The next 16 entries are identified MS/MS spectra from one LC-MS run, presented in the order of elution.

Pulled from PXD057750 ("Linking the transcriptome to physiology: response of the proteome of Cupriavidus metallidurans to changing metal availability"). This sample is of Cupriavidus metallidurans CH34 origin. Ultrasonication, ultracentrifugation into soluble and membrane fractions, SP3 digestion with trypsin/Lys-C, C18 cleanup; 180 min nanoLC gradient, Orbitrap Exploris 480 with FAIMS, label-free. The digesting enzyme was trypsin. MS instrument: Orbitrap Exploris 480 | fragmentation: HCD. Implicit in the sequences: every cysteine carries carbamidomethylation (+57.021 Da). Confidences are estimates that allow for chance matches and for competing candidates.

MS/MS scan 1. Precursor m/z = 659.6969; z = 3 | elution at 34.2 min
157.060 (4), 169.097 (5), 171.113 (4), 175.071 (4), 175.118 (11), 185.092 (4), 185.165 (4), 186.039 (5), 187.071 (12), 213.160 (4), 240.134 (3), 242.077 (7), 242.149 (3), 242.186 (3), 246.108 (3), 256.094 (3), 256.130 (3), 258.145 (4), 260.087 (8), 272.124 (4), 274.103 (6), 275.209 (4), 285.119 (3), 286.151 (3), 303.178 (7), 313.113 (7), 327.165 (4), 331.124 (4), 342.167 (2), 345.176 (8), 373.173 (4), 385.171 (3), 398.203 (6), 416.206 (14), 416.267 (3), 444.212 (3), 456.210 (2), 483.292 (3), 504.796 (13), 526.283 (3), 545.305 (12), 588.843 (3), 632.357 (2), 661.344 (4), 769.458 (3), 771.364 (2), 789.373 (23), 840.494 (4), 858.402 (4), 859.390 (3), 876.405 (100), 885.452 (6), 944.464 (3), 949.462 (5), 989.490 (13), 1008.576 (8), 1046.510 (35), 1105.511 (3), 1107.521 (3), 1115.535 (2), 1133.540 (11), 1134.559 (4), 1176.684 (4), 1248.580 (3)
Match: QTTAAAAVSPAPAASAKPAPAK
Assignment confidence: 0.90
Lower-ranked matches: none
Modified residues: none
Formula: C86H145N25O28
Bonds covered: 6 of 21
What each peak is:
y11(2+) 504.796
y11 1008.576
y13 1176.684
y9 840.494
y5 483.292
y8 769.458
y13(2+) 588.843
y5(2+) 242.149
b4-NH3 385.171
b5-NH3 456.210
y14(2+) 632.357
Probable co-eluting peptide: ANSGLSEDEIQR/2 at m/z 659.82, with y1 175.118, y2 303.178, y4 545.305, y6 789.373, y7 876.405, y8 989.490, y9 1046.510, y10 1133.540

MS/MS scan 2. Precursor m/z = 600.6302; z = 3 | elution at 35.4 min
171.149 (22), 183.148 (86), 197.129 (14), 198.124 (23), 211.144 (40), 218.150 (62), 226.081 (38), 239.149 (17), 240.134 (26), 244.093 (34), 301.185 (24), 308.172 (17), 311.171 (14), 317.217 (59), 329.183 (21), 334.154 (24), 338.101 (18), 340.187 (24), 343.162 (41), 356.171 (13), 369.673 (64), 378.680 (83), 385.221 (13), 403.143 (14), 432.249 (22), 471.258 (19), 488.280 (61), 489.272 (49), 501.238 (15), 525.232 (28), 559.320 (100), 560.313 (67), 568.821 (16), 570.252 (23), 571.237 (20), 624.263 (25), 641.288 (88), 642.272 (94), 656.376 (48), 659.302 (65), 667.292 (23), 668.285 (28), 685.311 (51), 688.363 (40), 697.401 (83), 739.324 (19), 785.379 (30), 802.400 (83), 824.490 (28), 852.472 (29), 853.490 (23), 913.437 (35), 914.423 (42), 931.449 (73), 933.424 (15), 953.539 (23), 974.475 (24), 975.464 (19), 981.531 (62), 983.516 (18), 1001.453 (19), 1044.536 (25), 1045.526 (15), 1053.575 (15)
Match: QKDTDAPIENEAGNGLK
Assignment confidence: 0.99
Lower-ranked matches: none
Modified residues: none
Formula: C74H122N22O30
Bonds covered: 9 of 16
What each peak is:
y6 559.320
b6-NH3 642.272
b6-H2O 641.288
int(PI-CO) 183.148
b7(2+) 378.680
y8 802.400
y9 931.449
b6 659.302
b7-H2O(2+) 369.673
y5 488.280
y3 317.217
b13(2+) 685.311
y9-NH3 914.423
int(PI) 211.144
y7 688.363
int(EN-H2O) 226.081
y9-H2O 913.437
int(EN) 244.093
y8-NH3 785.379
b2-NH3 240.134
y10 1044.536
int(PIE) 340.187
b5-H2O 570.252
b5-NH3 571.237
b7-NH3 739.324
y5-NH3 471.258
b2-H2O 239.149
int(DTDA) 403.143

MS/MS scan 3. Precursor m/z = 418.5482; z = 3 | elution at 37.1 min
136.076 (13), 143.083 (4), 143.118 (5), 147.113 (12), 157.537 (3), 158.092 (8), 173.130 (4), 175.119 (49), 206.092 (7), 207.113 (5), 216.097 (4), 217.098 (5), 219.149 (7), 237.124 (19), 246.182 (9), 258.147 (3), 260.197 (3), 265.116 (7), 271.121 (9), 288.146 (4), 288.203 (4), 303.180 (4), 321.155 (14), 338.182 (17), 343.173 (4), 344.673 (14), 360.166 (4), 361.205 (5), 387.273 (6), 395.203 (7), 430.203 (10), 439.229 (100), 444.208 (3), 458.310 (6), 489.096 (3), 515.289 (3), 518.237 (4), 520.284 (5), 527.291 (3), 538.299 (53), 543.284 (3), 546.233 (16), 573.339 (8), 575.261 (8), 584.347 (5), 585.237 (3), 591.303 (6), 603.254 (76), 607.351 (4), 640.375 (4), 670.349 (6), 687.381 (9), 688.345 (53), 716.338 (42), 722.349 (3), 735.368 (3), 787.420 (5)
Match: MREEGLVTYR
Assignment confidence: 0.99
Lower-ranked matches: none
Modified residues: none
Formula: C53H88N16O17S
Bonds covered: 7 of 9
What each peak is:
y3 439.229
b5 603.254
a6 688.345
y4 538.299
y1 175.119
b6 716.338
int(TY-CO) 237.124
y2 338.182
b4 546.233
y2-NH3 321.155
imm. Y 136.076
b2-NH3 271.121
a5 575.261
y1-NH3 158.092
int(TY) 265.116
y4-H2O 520.284
a4 518.237
b2 288.146

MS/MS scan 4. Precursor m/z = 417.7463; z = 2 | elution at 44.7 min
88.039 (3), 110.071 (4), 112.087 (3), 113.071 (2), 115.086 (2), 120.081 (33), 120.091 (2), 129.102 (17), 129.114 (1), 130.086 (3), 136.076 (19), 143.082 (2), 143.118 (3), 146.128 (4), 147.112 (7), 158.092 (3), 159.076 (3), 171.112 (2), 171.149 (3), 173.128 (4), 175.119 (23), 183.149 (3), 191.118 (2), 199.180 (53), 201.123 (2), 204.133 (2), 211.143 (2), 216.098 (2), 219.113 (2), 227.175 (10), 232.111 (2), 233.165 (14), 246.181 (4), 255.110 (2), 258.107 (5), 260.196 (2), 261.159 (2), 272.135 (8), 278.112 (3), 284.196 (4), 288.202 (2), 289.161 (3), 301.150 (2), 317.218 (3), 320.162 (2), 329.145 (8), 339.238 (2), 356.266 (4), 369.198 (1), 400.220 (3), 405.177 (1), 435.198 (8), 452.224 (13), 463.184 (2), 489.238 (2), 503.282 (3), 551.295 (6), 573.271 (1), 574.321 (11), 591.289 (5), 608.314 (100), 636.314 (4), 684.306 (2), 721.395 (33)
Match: LLGVYNR
Assignment confidence: 0.99
Lower-ranked matches: none
Modified residues: none
Formula: C38H63N11O10
Bonds covered: 6 of 6
What each peak is:
y5 608.314
a2 199.180
y6 721.395
y1 175.119
imm. Y 136.076
y3 452.224
b2 227.175
y3-NH3 435.198
y2-NH3 272.135
y4 551.295
y5-NH3 591.289
b3 284.196
y1-NH3 158.092
y2 289.161
int(LG-CO) 143.118
int(YN) 278.112
imm. R-NH3 112.087
int(LG) 171.112
int(GVY) 320.162
imm. R 129.114

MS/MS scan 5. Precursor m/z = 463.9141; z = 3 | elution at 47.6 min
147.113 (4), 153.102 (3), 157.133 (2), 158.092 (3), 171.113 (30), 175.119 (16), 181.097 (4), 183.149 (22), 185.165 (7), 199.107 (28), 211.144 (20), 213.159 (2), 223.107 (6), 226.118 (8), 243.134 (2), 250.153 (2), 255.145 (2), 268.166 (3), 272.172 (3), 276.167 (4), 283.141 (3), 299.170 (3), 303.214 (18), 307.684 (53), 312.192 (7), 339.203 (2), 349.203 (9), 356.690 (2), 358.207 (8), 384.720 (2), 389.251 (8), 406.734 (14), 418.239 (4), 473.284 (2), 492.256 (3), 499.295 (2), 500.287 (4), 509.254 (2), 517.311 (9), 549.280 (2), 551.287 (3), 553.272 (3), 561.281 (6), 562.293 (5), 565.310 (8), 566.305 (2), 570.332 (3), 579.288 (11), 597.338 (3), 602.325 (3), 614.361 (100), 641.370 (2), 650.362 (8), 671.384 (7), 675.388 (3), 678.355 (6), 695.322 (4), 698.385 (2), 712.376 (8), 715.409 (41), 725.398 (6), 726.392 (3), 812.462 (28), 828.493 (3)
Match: RYTASVFFDKR
Assignment confidence: 0.90
Lower-ranked matches: none
Modified residues: none
Formula: C64H96N18O17
Bonds covered: 7 of 10
What each peak is:
y2 303.214
y1 175.119
b5 579.288
y5 712.376
y4 565.310
a6 650.362
b6 678.355
b5-H2O 561.281
y3 418.239
b4 492.256
y1-NH3 158.092
y5(2+) 356.690
Probable co-eluting peptide: LPTPQITR/2 at m/z 463.28, with b2 211.144, y2 276.167, b3 312.192, y3 389.251, y4 517.311, y5 614.361, y6 715.409, y7 812.462

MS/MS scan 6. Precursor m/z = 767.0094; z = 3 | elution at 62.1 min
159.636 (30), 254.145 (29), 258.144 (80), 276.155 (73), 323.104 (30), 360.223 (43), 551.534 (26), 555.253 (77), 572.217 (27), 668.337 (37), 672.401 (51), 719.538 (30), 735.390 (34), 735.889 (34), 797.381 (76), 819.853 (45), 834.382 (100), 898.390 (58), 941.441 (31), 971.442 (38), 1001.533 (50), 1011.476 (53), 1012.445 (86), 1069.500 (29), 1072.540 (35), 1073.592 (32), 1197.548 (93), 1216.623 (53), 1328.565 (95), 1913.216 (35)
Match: DRAPDLEVDGEMHGDSALDEK
Assignment confidence: 0.90
Lower-ranked matches: none
Modified residues: none
Formula: C93H147N27O39S
Bonds covered: 9 of 20
What each peak is:
y8 834.382
b12 1328.565
b11 1197.548
b19(2+) 1012.445
y2-H2O 258.144
b5 555.253
b7 797.381
y2 276.155
b17(2+) 898.390
b9 1011.476
y9 971.442
b6 668.337

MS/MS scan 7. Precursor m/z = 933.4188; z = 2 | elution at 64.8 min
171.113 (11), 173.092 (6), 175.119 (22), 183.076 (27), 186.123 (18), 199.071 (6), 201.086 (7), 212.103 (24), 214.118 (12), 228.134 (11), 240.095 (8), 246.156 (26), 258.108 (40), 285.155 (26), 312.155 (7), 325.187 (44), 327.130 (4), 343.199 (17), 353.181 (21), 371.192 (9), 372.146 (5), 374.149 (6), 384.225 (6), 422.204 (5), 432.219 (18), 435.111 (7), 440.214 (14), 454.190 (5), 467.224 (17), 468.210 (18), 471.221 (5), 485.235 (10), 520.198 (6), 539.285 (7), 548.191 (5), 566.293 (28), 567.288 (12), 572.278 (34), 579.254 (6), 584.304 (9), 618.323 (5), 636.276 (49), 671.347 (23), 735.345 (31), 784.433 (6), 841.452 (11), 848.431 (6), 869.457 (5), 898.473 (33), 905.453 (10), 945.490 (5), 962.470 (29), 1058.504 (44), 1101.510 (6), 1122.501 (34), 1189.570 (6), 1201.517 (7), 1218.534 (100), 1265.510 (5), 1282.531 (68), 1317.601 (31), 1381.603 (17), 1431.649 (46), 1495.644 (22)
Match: EAGINVCCGGIVGM(+15.99)GEAR
Assignment confidence: 0.99
Lower-ranked matches: none
Modified residues: oxidation on M14
Formula: C73H124N24O27S3
Bonds covered: 15 of 17
What each peak is:
y12-CH4SO 1218.534
y12 1282.531
y6 636.276
y14-CH4SO 1431.649
y11-CH4SO 1058.504
b3 258.108
y11 1122.501
y6-CH4SO 572.278
y10-CH4SO 898.473
y7 735.345
y13-CH4SO 1317.601
y10 962.470
b6-H2O 566.293
b2-H2O 183.076
y2 246.156
int(GIN) 285.155
y7-CH4SO 671.347
y14 1495.644
y1 175.119
b4-H2O 353.181
y4 432.219
int(NV-CO) 186.123
b5-NH3 468.210
b5-H2O 467.224
y13 1381.603
a4 343.199
int(NV) 214.118
int(IN) 228.134
y9-CH4SO 841.452
int(GI) 171.113
y9 905.453
b5 485.235
b6 584.304
b4 371.192
b3-H2O 240.095
b2 201.086
int(CCGG) 435.111
a2 173.092
int(GINV) 384.225
y8-CH4SO 784.433
y5 579.254
y8 848.431
int(NVC) 374.149
y12-NH3 1265.510

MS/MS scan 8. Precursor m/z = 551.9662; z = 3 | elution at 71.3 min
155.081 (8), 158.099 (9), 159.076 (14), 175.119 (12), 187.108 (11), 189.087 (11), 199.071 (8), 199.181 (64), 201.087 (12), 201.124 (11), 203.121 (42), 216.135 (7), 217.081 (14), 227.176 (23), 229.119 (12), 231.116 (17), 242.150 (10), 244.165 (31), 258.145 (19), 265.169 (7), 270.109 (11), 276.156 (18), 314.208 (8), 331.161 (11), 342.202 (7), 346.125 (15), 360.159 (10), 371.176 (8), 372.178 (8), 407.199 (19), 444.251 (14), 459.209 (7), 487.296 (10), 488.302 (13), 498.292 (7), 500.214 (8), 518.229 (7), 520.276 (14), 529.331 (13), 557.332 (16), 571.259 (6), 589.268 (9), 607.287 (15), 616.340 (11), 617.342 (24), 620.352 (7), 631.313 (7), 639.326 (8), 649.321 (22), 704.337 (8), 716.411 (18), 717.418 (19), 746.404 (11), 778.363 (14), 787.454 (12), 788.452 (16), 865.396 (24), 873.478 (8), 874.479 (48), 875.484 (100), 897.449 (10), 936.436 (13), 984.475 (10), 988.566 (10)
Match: SKDLIISGGYNVYPK
Assignment confidence: 0.90
Lower-ranked matches: none
Modified residues: none
Formula: C76H120N18O23
Bonds covered: 8 of 14
What each peak is:
y2 244.165
b5 557.332
b4 444.251
b3 331.161
y9 984.475
y8 897.449
y5 620.352
b2 216.135
Probable co-eluting peptide: MVESAAEASEELMEK/3 at m/z 551.92, with b2 231.116, y2 276.156, b3 360.159, y3 407.199, b5 518.229, b6 589.268, y5 649.321, y6 778.363, y7 865.396, y8 936.436

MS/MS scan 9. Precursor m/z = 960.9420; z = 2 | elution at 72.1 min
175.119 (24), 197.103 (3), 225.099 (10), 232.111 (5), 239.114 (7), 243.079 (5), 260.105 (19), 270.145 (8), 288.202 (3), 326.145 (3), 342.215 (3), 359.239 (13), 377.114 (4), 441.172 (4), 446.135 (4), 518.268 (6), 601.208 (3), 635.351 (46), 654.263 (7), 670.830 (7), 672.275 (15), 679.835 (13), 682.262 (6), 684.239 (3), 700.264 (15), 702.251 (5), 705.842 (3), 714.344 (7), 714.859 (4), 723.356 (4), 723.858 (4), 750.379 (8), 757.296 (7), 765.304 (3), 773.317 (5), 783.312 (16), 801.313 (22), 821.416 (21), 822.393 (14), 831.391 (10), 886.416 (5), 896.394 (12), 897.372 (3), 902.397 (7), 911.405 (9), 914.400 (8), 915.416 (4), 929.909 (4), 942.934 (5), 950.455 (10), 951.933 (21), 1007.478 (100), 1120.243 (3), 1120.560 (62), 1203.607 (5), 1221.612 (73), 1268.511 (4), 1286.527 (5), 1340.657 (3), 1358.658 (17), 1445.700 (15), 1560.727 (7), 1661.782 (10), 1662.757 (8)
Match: VCTDSHTIGEADFEALR
Assignment confidence: 0.99
Lower-ranked matches: none
Modified residues: only the fixed ones
Formula: C80H125N23O30S
Bonds covered: 15 of 16
What each peak is:
y9 1007.478
y11 1221.612
y10 1120.560
y5 635.351
y1 175.119
b7 801.313
y7 821.416
p-H2O(2+) 951.933
b2 260.105
y12 1358.658
b7-H2O 783.312
b6 700.264
a6 672.275
y13 1445.700
y15-H2O(2+) 822.393
y3 359.239
y12(2+) 679.835
b8-H2O 896.394
int(SH) 225.099
y8 950.455
y15 1661.782
y15(2+) 831.391
y16(2+) 911.405
b8 914.400
y6 750.379
y12-H2O(2+) 670.830
int(HT) 239.114
y16-H2O(2+) 902.397
y14 1560.727
y13-H2O(2+) 714.344
b6-H2O 682.262
a2 232.111
y11-H2O 1203.607
b12 1286.527
b12-H2O 1268.511
y13(2+)+i 723.858
int(TDSH) 441.172
y13(2+) 723.356
int(CTD) 377.114
y12-H2O 1340.657
int(SHT) 326.145
y3-NH3 342.215
int(SH-CO) 197.103
y2 288.202

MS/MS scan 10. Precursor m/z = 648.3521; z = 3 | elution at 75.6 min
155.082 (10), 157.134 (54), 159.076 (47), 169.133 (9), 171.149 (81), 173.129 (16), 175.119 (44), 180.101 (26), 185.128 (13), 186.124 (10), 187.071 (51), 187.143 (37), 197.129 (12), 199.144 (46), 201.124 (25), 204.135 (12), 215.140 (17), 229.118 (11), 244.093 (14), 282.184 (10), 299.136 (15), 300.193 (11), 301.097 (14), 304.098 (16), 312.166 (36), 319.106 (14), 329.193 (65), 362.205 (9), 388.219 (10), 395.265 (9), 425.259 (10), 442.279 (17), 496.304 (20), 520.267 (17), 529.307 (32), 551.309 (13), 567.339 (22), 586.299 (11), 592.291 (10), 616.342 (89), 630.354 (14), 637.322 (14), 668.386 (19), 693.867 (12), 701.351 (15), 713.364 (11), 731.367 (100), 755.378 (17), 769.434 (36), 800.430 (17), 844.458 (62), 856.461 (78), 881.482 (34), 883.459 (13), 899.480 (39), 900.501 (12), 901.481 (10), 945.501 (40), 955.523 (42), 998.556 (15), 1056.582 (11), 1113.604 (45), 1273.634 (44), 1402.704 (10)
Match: VVTLKDENVTLDSSLPGR
Assignment confidence: 0.99
Lower-ranked matches: none
Modified residues: none
Formula: C83H143N23O30
Bonds covered: 13 of 17
What each peak is:
y7 731.367
y6 616.342
a2 171.149
b16(2+) 856.461
y3 329.193
y8 844.458
b2 199.144
y1 175.119
y9 945.501
b8 899.480
int(TL-CO) 187.143
y3-NH3 312.166
b8-H2O 881.482
y5 529.307
int(VT) 201.124
y4 442.279
int(TL) 215.140
int(VT-CO) 173.129
b9 998.556
int(EN) 244.093
int(TL-H2O) 197.129
int(LD) 229.118
b3 300.193
y7-H2O 713.364
b3-H2O 282.184
int(PG) 155.082
y4-NH3 425.259
y13 1402.704
b4-H2O 395.265

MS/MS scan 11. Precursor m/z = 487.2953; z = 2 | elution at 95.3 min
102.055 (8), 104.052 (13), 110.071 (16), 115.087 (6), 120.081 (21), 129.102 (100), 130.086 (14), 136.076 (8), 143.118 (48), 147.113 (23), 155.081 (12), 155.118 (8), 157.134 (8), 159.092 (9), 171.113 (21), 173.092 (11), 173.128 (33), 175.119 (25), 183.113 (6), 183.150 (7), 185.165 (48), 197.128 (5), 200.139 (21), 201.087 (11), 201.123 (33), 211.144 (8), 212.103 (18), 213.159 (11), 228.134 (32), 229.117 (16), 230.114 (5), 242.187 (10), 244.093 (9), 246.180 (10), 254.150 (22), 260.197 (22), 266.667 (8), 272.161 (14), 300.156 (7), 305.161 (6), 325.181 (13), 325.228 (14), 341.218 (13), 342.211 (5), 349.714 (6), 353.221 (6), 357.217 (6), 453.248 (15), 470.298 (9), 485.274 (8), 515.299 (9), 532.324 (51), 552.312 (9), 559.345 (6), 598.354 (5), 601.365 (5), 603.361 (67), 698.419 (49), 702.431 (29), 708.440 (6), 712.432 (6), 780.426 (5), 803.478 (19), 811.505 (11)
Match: GLTVAPLFR
Assignment confidence: 0.99
Lower-ranked matches: none
Modified residues: none
Formula: C46H76N12O11
Bonds covered: 5 of 8
What each peak is:
y5 603.361
y4 532.324
a2 143.118
y6 702.431
y1 175.119
b3-H2O 254.150
b2 171.113
imm. F 120.081
y7 803.478
b3 272.161
y4-NH3 515.299
y4(2+) 266.667
y2-NH3 305.161
b4-H2O 353.221

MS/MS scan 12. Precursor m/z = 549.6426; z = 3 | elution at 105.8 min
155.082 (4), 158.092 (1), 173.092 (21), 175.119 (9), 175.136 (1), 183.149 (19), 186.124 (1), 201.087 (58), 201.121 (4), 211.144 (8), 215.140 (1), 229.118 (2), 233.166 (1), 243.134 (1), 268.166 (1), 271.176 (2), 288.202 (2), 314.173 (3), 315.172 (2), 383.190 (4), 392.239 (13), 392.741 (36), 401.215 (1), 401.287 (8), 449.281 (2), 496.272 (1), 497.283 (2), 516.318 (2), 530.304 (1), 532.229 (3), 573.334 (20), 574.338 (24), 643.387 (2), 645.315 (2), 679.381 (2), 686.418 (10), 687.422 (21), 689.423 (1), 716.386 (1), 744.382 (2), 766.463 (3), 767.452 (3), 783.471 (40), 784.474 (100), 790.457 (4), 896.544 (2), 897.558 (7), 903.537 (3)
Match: RTNCLVIFINQIR
Assignment confidence: 0.90
Lower-ranked matches: none
Modified residues: only the fixed ones
Formula: C72H123N23O19S
Bonds covered: 8 of 12
What each peak is:
y1 175.119
y6 790.457
b4 532.229
y7 903.537
b6 744.382
b5 645.315
y2-NH3 271.176
y5 643.387
y2 288.202
y4 530.304
a6 716.386
y1-NH3 158.092
Probable co-eluting peptide: AEIPLGDILR/2 at m/z 548.82, with b2 201.087, b3 314.173, y3 401.287, y5 573.334, y6 686.418, y7 783.471

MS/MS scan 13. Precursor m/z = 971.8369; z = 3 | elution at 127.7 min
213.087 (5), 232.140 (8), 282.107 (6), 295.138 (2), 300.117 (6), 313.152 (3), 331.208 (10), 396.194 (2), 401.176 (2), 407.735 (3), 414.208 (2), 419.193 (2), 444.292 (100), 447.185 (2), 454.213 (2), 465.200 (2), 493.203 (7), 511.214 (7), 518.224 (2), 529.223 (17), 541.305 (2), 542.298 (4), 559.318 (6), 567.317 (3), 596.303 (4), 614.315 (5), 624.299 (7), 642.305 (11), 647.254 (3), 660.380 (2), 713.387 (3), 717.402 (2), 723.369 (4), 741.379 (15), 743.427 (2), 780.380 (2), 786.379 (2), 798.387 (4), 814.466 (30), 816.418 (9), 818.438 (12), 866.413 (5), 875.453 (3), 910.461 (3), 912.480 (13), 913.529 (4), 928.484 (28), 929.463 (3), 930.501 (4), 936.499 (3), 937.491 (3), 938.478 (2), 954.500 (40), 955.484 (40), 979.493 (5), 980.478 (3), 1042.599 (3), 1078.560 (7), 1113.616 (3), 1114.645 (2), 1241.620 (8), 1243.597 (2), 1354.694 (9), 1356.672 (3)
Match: VDGTQVHEIVYLPDSFAEVPPTSALTK
Assignment confidence: 0.90
Lower-ranked matches: none
Modified residues: none
Formula: C132H205N31O43
Bonds covered: 10 of 26
What each peak is:
y8 814.466
b12 1354.694
b11 1241.620
b10 1078.560
b9 979.493
b8 866.413
y9 913.529
y14-NH3(2+) 723.369
y11 1113.616
y8(2+) 407.735
y10 1042.599
y7 717.402

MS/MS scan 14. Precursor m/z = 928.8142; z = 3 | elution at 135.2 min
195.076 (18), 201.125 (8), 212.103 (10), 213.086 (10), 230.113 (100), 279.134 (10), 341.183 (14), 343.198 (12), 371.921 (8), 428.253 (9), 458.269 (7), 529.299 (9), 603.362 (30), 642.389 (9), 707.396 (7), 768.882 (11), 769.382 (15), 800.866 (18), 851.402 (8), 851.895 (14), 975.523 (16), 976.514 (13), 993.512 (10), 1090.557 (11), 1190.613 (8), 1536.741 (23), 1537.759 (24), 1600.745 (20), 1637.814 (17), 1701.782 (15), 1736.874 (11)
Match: TQITGSIVAIVTPM(+15.99)HEDGSLDFPALR
Assignment confidence: 0.90
Lower-ranked matches: none
Modified residues: oxidation on M14
Formula: C122H198N32O40S
Bonds covered: 7 of 25
What each peak is:
b2 230.113
y5 603.362
y14-CH4SO 1536.741
y14 1600.745
y14(2+) 800.866
y9 975.523
y15 1701.782
b3 343.198
y10 1090.557
b2-H2O 212.103
b2-NH3 213.086
int(SI) 201.125
y15(2+) 851.402

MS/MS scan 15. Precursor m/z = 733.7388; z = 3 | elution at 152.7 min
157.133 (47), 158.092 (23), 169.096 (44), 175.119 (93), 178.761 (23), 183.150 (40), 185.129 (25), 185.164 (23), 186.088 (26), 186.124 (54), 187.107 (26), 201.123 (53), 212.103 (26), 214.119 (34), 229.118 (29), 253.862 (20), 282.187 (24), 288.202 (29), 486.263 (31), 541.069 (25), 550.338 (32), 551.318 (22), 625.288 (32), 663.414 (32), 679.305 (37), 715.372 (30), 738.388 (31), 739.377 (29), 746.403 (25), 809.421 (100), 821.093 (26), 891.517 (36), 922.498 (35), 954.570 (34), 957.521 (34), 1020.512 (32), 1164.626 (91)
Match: VHETSALAILDGTDILYLVR
Assignment confidence: 0.90
Lower-ranked matches: none
Modified residues: none
Formula: C99H163N25O31
Bonds covered: 9 of 19
What each peak is:
b8 809.421
y1 175.119
y10 1164.626
y7 891.517
b9 922.498
y4 550.338
b6 625.288
y5 663.414
b7 738.388
y1-NH3 158.092

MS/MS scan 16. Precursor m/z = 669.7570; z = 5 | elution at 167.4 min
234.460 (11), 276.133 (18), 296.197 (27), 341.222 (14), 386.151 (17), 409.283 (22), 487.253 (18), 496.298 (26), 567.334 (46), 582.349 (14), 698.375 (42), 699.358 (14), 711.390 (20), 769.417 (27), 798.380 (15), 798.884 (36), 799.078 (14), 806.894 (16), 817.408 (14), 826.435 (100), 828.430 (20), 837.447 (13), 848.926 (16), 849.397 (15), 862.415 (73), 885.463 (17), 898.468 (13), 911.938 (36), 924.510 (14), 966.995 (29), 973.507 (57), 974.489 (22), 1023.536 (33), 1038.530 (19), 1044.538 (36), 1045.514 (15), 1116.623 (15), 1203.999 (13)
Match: AAGSTEPKPLPAQVLDHAAGYLLAFGAMAALHR
Assignment confidence: 0.90
Lower-ranked matches: none
Modified residues: none
Formula: C151H238N42O42S
Bonds covered: 8 of 32
What each peak is:
y8 826.435
y9 973.507
y5 567.334
y6 698.375
y10 1044.538
y7 769.417
y4 496.298
int(AFG) 276.133
y9(2+) 487.253
y17(2+) 885.463